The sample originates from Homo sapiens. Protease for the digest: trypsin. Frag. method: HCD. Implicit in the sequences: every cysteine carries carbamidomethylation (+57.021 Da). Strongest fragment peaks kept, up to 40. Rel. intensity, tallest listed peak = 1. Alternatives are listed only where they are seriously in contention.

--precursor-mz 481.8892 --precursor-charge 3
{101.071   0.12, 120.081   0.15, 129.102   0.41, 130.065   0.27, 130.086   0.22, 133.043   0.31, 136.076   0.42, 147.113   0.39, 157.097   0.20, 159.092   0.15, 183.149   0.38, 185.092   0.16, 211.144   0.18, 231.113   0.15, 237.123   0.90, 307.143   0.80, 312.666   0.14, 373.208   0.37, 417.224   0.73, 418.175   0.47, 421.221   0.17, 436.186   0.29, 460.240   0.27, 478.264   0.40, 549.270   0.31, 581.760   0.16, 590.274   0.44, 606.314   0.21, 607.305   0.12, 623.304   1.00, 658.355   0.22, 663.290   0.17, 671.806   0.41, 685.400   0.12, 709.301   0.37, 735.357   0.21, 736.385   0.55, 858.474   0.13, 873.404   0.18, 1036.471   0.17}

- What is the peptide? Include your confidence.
  TYRWQCIECK
Estimated confidence: 99%

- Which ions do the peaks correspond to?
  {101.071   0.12 imm(Q), 120.081   0.15 ?, 129.102   0.41 y1-H2O, 130.065   0.27 ?, 130.086   0.22 y1-NH3, 133.043   0.31 imm(C(cam)), 136.076   0.42 imm(Y), 147.113   0.39 y1, 157.097   0.20 ?, 159.092   0.15 imm(W), 183.149   0.38 ?, 185.092   0.16 ?, 211.144   0.18 ?, 231.113   0.15 ?, 237.123   0.90 a2, 307.143   0.80 y2, 312.666   0.14 ?, 373.208   0.37 ?, 417.224   0.73 ?, 418.175   0.47 y3-H2O, 421.221   0.17 b3, 436.186   0.29 y3, 460.240   0.27 ?, 478.264   0.40 ?, 549.270   0.31 y4, 581.760   0.16 y8-NH3^2, 590.274   0.44 y8^2, 606.314   0.21 ?, 607.305   0.12 b4, 623.304   1.00 ?, 658.355   0.22 ?, 663.290   0.17 y9-NH3^2, 671.806   0.41 y9^2, 685.400   0.12 ?, 709.301   0.37 y5, 735.357   0.21 b5, 736.385   0.55 ?, 858.474   0.13 ?, 873.404   0.18 ?, 1036.471   0.17 ?}

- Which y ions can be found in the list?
  y1, y2, y3, y4, y5, y8 and y9.

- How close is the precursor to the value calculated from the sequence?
  The calculated m/z equals 481.8884; accordingly, the error equals +1.6 ppm.

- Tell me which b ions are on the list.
  b3, b4 and b5.